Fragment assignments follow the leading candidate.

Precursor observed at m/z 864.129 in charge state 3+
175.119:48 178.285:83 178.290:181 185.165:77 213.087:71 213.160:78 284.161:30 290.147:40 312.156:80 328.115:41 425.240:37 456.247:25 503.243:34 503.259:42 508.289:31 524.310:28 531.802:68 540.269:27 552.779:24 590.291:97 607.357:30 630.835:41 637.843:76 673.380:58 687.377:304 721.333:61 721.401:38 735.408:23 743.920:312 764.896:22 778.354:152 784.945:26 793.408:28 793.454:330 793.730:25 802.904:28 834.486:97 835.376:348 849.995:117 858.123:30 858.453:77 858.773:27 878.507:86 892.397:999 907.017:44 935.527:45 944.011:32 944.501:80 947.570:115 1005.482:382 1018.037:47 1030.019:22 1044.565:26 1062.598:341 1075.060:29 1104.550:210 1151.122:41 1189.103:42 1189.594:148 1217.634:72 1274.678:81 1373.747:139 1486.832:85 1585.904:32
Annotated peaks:
175.119 y1
290.147 y2
503.259 y4
590.291 y5
721.333 y6
778.354 y7
835.376 y8
892.397 y9
1005.482 y10
503.243 y10 2+
1104.550 y11
552.779 y11 2+
1217.634 y12
764.896 y15 2+
508.289 b5
607.357 b6
721.401 b7
834.486 b8
947.570 b9
1062.598 b10
531.802 b10 2+
1274.678 b12
637.843 b12 2+
1373.747 b13
687.377 b13 2+
1486.832 b14
743.920 b14 2+
1585.904 b15
793.454 b15 2+
849.995 b16 2+
878.507 b17 2+
907.017 b18 2+
935.527 b19 2+
1044.565 b21 2+
1151.122 b23 2+
735.408 b14-NH3 2+
784.945 b15-NH3 2+
858.123 parent-H2O 3+
858.453 parent-NH3 3+
185.165 int(VI-CO)
213.087 int(DP)
213.160 int(VI)
312.156 int(PDV)
328.115 int(DPD)
425.240 int(PDVI)
456.247 int(NILD)
524.310 int(PDVIV)
Candidates, best first:
1) SLAHVVNILDPDVIVLGGGMSNVDR (prob. 99%)
Formula: C112H188N32O36S | Calculated mass: 2589.3585 Da | Intensity explained: 86% | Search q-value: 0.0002 | Protein: Fructokinase (mak, P23917) | Protein positions: 235-259

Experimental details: Sampled organism(s): Escherichia coli. Experimental condition: fraction: peptide SEC fraction 7. Proteolytic enzyme: trypsin. Measured on Orbitrap Fusion Lumos (HCD).